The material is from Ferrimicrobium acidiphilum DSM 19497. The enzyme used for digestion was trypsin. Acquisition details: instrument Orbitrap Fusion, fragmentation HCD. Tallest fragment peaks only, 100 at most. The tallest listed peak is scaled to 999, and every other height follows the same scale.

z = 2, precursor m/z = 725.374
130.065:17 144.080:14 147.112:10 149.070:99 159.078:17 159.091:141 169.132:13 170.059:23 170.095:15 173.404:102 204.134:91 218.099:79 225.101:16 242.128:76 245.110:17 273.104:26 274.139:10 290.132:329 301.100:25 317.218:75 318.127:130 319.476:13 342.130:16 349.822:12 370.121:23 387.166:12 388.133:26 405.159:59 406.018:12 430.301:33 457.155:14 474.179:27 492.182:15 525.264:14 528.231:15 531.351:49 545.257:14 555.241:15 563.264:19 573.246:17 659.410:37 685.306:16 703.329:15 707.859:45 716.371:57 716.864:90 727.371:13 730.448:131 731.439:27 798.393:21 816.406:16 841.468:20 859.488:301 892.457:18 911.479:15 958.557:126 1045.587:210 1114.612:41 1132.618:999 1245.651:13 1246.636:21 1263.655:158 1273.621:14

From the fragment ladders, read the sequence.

With a charge of 2+, the precursor at m/z 725.374 amounts to 1448.733 Da as a neutral molecule.

y ions in order from the C-terminus, measured from water plus a proton (19.018):
y1 147.112: +128.094 = K
y2 204.134: +57.022 = G
y3 317.218: +113.084 = L/I
y4 430.301: +113.083 = L/I
y5 531.351: +101.050 = T
y6 659.410: +128.059 = Q
y7 730.448: +71.038 = A
y8 859.488: +129.040 = maybe E
y9 958.557: +99.069 = V
y10 1045.587: +87.030 = S
y11 1132.618: +87.031 = S
y12 1263.655: +131.037 = M
Spacing between the final y ion and MH+: 186.09 = W

b series, N-terminal residue first, counted from a proton (1.007):
b2 318.127: +317.120 = perhaps M + W (order unknown)
b3 405.159: +87.032 = S

So far the sequence reads WMSSV(129.040 Da)AQTLLGK, with masses in place of the unread parts. L = Leu or Ile.

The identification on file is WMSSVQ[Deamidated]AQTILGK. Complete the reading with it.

Gap 129.040 -> Q[Deamidated] (129.043)
Total: 1448.733 Da calculated, 1448.733 Da from the precursor.

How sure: 98%
Fragment matches: 147.112 y1, 159.091 immonium W, 204.134 y2, 274.139 int(SSV), 290.132 a2, 317.218 y3, 318.127 b2, 405.159 b3, 430.301 y4, 474.179 b4-18, 531.351 y5, 573.246 b5-18, 659.410 y6, 716.371 precursor-18(2+), 716.864 precursor-17(2+), 730.448 y7, 841.468 y8-18, 859.488 y8, 958.557 y9, 1045.587 y10, 1114.612 y11-18, 1132.618 y11, 1245.651 y12-18, 1263.655 y12